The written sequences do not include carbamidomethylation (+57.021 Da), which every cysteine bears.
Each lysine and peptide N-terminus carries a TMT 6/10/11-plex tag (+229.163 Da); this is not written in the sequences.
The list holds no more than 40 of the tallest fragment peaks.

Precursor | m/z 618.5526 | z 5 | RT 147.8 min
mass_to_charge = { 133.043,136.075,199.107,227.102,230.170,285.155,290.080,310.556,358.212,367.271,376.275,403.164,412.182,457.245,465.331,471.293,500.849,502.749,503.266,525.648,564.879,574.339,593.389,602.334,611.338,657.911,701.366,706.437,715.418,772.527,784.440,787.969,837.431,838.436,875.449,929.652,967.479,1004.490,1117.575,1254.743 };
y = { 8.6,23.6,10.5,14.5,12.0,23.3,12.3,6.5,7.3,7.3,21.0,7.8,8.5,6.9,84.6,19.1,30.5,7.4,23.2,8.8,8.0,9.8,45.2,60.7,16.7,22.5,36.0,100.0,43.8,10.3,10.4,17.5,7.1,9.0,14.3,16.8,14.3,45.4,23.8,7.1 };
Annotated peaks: 706.437 [y(9)²⁺]; 465.331 [y(4)²⁺]; 602.334 [b(4)]; 1004.490 [b(7)]; 593.389 [y(7)²⁺]; 715.418 [b(5)]; 500.849 [y(5)²⁺]; 1117.575 [b(8)]; 136.075 [Y immonium]; 285.155 [int(ING)]; 503.266 [b(3)]; 657.911 [y(8)²⁺]; 376.275 [y(1)]; 471.293 [y(9)³⁺]; 787.969 [y(10)²⁺]; 929.652 [y(4)]; 227.102 [int(PE)]; 875.449 [b(6)]; 290.080 [int(CE)]; 230.170 [cleaved tag]; 199.107 [int(PE-CO)]; 574.339 [a(4)]; 525.648 [y(10)³⁺]; 133.043 [C(cam) immonium]; 412.182 [int(PEGQ)]; 564.879 [y(6)²⁺]; 403.164 [int(LCE)]; 367.271 [y(2)²⁺]; 310.556 [y(4)³⁺]
Top candidate: DGTVLCELINGLYPEGQAPVKK (confident)
Mass error: +0.6 ppm | Bond coverage: 15 of 21 | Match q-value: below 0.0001 | From protein: Transgelin (TAGLN2, A0ABI7XMM5) | Taxon: Felis catus | Residues the ladder does not order: D1-T3, I9-L12, P19-V20

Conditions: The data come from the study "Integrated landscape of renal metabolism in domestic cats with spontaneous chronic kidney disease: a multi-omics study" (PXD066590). Sample: Felis catus. The sample: material: kidney medulla. The digest was prepared with trypsin. Spectra were acquired on Orbitrap Fusion Lumos.